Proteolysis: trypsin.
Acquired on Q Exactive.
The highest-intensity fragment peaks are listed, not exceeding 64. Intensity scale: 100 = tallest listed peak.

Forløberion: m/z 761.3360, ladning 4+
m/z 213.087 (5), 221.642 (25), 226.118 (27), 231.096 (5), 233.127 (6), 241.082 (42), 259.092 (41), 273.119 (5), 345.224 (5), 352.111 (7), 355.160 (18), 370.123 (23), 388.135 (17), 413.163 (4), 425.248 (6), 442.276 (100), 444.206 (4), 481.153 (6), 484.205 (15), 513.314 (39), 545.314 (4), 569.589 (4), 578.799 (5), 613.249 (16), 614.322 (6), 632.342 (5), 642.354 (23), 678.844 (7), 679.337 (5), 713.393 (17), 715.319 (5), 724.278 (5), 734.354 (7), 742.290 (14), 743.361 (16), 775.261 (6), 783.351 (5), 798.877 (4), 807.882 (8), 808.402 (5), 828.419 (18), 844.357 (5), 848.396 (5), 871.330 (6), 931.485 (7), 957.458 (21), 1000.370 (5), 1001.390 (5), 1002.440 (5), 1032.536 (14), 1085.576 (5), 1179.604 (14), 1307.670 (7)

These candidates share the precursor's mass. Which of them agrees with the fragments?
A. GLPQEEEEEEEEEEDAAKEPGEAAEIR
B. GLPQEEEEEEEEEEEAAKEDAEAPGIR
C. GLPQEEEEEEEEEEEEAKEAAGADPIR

B, peptide GLPQEEEEEEEEEEEAAKEDAEAPGIR. b and y ions that find a matching peak: 4 for A, 14 for B and 5 for C.

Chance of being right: 99%
Peak labels:
221.642,y4²⁺
226.118,int PQ
231.096,int EE-CO
241.082,int EE-H2O
259.092,int EE
345.224,y3
355.160,int PQE
370.123,int EEE-H2O
388.135,int EEE
425.248,y4-NH3
442.276,y4
444.206,int AKED
484.205,int PQEE
513.314,y5
578.799,y11²⁺
613.249,int PQEEE
614.322,y12²⁺
642.354,y6
678.844,y13²⁺
713.393,y7
734.354,y14-H2O²⁺
742.290,int PQEEEE
743.361,y14²⁺
783.351,b7
798.877,y15-H2O²⁺
807.882,y15²⁺
828.419,y8
957.458,y9